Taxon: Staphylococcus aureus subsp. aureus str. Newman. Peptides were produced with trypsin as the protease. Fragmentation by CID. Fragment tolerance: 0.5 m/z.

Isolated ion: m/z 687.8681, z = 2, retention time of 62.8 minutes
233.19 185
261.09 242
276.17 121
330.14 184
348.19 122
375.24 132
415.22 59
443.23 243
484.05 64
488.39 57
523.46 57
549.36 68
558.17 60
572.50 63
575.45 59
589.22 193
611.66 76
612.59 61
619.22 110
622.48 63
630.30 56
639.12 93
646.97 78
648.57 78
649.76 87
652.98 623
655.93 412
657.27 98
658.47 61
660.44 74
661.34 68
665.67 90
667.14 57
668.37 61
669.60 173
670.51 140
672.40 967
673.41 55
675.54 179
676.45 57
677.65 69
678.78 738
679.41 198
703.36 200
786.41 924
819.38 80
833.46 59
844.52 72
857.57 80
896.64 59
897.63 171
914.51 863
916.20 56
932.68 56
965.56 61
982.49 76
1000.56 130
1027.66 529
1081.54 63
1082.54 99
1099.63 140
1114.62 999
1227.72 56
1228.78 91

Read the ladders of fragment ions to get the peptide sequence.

Precursor record: m/z 687.8681 | charge 2+ | neutral mass 1373.722 Da.

We read the y series from the C-terminus, starting from water plus a proton (19.018):
y2 276.17: +257.15 = perhaps A + W, or C(+57.02) + P, or E + K/Q, or R + T (order unknown)
y3 375.24: +99.07 = V
y4 488.39: +113.15 = L/I
y5 575.45: +87.06 = S
y6 672.40: +96.95 = P
y7 786.41: +114.01 = N
y8 914.51: +128.10 = K/Q
y9 1027.66: +113.15 = L/I
y10 1114.62: +86.96 = S
y11 1227.72: +113.10 = L/I
Subtract the last y ion from the whole peptide (MH+): 147.01 = possibly F, or M(+15.99)

b series, read from the N-terminus, beginning at a proton (1.007):
b2 261.09: +260.08 = perhaps E + M, or F + L/I, or L/I + M(+15.99), or P + Y (order unknown)
b3 348.19: +87.10 = S
b5 589.22: +241.03 = perhaps K/Q + L/I (order unknown)
b6 703.36: +114.14 = N
b? 1000.56: +297.20 = perhaps C(+57.02) + H (order unknown)
b? 1099.63: +99.07 = V
b? 1228.78: +129.15 = E
Last b ion to MH+ minus water: 127.94 = K/Q

What the steps support is (147.01 Da)LSL(K/Q)NPSLVE(K/Q); they leave the rest open. L stands for leucine or isoleucine, which have the same mass.

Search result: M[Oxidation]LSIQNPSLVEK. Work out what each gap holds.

- M[Oxidation]: calculated 147.035, observed 147.01
The peptide's calculated mass is 1373.722 Da.

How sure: high, 99%
Annotated peaks: 1114.62: y10 | 672.40: y6 | 786.41: y7 | 914.51: y8 | 678.78: parent-H2O++ | 1027.66: y9 | 443.23: b4-H2O | 261.09: b2 | 703.36: b6 | 589.22: b5 | 233.19: a2 | 330.14: b3-H2O | 1099.63: b10 | 375.24: y3 | 1000.56: b9 | 348.19: b3 | 276.17: y2 | 1082.54: b10-NH3 | 1228.78: b11 | 982.49: b9-H2O | 1081.54: b10-H2O | 575.45: y5 | 896.64: y8-H2O | 488.39: y4 | 1227.72: y11 | 673.41: y6 isotope